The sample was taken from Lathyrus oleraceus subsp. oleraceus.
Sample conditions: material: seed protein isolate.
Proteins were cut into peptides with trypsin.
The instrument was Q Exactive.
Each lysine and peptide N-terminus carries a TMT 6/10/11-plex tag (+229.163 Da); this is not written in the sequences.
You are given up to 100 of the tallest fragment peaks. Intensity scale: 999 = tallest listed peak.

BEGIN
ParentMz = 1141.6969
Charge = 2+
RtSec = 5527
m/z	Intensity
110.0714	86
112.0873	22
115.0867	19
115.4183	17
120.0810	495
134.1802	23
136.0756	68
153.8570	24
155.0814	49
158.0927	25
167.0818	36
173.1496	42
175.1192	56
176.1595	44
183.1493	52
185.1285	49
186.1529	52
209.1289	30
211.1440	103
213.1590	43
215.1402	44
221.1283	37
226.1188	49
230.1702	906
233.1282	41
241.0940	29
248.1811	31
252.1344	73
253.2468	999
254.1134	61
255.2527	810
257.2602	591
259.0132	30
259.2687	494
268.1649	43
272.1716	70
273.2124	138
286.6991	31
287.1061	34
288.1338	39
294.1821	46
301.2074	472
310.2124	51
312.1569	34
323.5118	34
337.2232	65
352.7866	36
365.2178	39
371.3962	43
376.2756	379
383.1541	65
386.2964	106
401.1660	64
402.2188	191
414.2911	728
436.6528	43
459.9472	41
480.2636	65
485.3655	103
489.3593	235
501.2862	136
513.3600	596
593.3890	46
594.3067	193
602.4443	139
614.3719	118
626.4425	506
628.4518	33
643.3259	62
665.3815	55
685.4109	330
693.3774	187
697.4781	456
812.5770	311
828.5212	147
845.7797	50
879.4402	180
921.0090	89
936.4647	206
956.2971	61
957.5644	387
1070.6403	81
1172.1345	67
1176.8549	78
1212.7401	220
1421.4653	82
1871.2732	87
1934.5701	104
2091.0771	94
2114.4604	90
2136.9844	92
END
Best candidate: ALVLAMEIPSSEPLLLK (near certain)
Mods: only the fixed ones
Theoretical neutral mass: 2281.3737 Da
Error: +2.4 ppm
Matched intensity: 43%
Backbone bonds with an ion: 12 of 16
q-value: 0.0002
Organism: Pisum sativum
Fragment ions:
* 230.17 = whole tag
* 273.21 = a1
* 301.21 = b1
* 376.28 = y1
* 386.30 = a2
* 401.17 = int. PSSE
* 414.29 = b2
* 485.37 = a3
* 489.36 = y2
* 513.36 = b3
* 602.44 = y3
* 626.44 = b4
* 697.48 = b5
* 812.58 = y5
* 828.52 = b6
* 957.56 = b7
* 1070.64 = b8
* 1212.74 = y9